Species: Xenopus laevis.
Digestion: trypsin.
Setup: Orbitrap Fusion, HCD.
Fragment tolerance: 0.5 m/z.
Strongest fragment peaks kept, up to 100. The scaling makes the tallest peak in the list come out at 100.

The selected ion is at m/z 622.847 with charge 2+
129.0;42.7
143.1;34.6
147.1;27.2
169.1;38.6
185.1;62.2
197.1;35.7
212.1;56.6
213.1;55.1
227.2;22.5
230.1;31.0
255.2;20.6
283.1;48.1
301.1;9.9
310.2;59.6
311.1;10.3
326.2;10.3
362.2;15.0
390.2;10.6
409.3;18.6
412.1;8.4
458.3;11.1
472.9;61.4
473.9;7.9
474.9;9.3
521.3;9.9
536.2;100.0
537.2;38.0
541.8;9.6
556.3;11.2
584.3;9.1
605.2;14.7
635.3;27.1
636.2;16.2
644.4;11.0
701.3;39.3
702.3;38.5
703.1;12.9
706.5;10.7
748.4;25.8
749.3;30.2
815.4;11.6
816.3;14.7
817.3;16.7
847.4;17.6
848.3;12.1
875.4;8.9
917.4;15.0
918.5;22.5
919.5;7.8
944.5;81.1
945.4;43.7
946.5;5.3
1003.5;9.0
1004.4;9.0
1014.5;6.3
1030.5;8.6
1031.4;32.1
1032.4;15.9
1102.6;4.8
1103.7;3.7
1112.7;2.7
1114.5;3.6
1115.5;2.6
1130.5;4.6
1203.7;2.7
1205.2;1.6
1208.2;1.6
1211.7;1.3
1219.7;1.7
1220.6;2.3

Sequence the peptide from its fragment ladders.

The neutral mass of the precursor (m/z 622.847, 2+) is 1243.679 Da.

The y-ion series, read from the C-terminus, with a start of 19.018 (water plus a proton):
y1 147.1: +128.1 = K/Q
y2 310.2: +163.1 = Y
y4 536.2: +226.0 = a gap consistent with E + P, or L/I + L/I
y5 635.3: +99.1 = V
y6 748.4: +113.1 = L/I
y7 847.4: +99.0 = V
y8 944.5: +97.1 = P
y10 1102.6: +158.1 = a gap consistent with A + S, or G + T
Subtract the last y ion from the whole peptide (MH+): 142.1 = tentatively A + A

b series (read from the N-terminus; start 1.007, a proton):
b2 143.1: +142.1 = tentatively A + A
b3 230.1: +87.0 = S
b4 301.1: +71.0 = A

Sequence with mass gaps: (142.1 Da)SAPVLV(226.0 Da)Y(K/Q). Mass does not tell L from I, so L stands for either.

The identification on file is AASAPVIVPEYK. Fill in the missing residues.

142.1: AA, 142.074 by calculation
226.0: PE, 226.095 by calculation
Total: 1243.681 Da calculated, 1243.679 Da from the precursor.

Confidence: 0.99
Annotated peaks: 129.0: y1-H2O+, 143.1: b2+, 147.1: y1+, 212.1: b3-H2O+, 230.1: b3+, 283.1: b4-H2O+, 301.1: b4+, 310.2: y2+, 472.9: y8++, 536.2: y4+, 537.2: y4+ isotope, 635.3: y5+, 748.4: y6+, 847.4: y7+, 848.3: y7+ isotope, 944.5: y8+, 945.4: y8+ isotope, 1102.6: y10+, 1103.7: y10+ isotope